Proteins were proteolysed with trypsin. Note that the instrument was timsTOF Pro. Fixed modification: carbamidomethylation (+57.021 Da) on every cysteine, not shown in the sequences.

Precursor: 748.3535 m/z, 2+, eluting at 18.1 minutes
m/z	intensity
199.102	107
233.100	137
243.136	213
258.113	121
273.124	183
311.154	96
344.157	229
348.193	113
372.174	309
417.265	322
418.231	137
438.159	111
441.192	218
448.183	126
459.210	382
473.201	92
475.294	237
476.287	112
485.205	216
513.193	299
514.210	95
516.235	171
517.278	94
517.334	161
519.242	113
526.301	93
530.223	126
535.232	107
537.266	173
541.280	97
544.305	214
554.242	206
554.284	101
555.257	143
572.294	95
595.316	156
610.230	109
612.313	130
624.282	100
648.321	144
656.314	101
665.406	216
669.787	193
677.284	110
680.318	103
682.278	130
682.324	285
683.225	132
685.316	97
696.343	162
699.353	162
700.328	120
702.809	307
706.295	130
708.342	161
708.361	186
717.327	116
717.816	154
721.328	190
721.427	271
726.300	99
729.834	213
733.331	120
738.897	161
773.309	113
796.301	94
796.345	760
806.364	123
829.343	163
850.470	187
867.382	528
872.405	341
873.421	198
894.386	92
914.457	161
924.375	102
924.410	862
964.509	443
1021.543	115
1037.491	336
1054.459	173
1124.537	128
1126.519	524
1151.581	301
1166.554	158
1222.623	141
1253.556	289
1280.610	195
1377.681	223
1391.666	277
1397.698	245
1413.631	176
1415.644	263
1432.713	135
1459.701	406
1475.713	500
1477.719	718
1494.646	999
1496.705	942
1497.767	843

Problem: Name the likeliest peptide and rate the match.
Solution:
1) IEESLGAN[+0.9840]GSFAGDK	95%

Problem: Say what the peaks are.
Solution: y5 = 537.266 | y8 +N[+0.9840]GS = 796.345 | y9 +A = 867.382 | y10 +G = 924.410 | y11 +L = 1037.491 | y11 2+ = 519.242 | y12 +S = 1124.537 | y13 +E = 1253.556 | b2 +IE = 243.136 | b3 +E = 372.174 | b4 +S = 459.210 | b5 +L = 572.294 | b9 = 872.405 | y12-NH3 2+ = 554.242 | b4-H2O = 441.192 | b5-H2O = 554.284